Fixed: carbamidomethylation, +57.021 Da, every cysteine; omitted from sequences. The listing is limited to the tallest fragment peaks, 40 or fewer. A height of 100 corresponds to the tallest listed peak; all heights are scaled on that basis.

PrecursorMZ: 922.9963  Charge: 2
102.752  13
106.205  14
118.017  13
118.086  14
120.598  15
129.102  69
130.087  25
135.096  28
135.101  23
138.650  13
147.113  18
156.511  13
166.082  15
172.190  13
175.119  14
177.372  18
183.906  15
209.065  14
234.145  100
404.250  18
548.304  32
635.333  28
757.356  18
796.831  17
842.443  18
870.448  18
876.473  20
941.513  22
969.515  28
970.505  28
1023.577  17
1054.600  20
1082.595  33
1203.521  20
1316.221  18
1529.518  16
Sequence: GTGREQQIVIQSSGGLSK
Reliability: very strong, 99%
Modifications: none; Elemental formula: C76H133N25O28; Calculated mass: 1843.9752 Da; Share of listed intensity explained: 57%; Bonds covered: 9 of 17; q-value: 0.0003; Protein's organism: Mus musculus; Precursor neutral mass: 1843.978 Da
Assignments:
102.752  13 = unassigned
106.205  14 = unassigned
118.017  13 = unassigned
118.086  14 = unassigned
120.598  15 = unassigned
129.102  69 = y1-H2O
130.087  25 = y1-NH3
135.096  28 = unassigned
135.101  23 = unassigned
138.650  13 = unassigned
147.113  18 = y1
156.511  13 = unassigned
166.082  15 = unassigned
172.190  13 = unassigned
175.119  14 = unassigned
177.372  18 = unassigned
183.906  15 = unassigned
209.065  14 = unassigned
234.145  100 = y2
404.250  18 = y4
548.304  32 = y6
635.333  28 = y7
757.356  18 = b7
796.831  17 = unassigned
842.443  18 = a8
870.448  18 = b8
876.473  20 = y9
941.513  22 = a9
969.515  28 = b9
970.505  28 = unassigned
1023.577  17 = unassigned
1054.600  20 = a10
1082.595  33 = b10
1203.521  20 = unassigned
1316.221  18 = unassigned
1529.518  16 = unassigned

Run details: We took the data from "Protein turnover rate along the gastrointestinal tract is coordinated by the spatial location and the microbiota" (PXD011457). The sample was taken from Mus musculus. Recorded for this sample: treatment: germ-free. The sample was digested using trypsin. These are HCD spectra.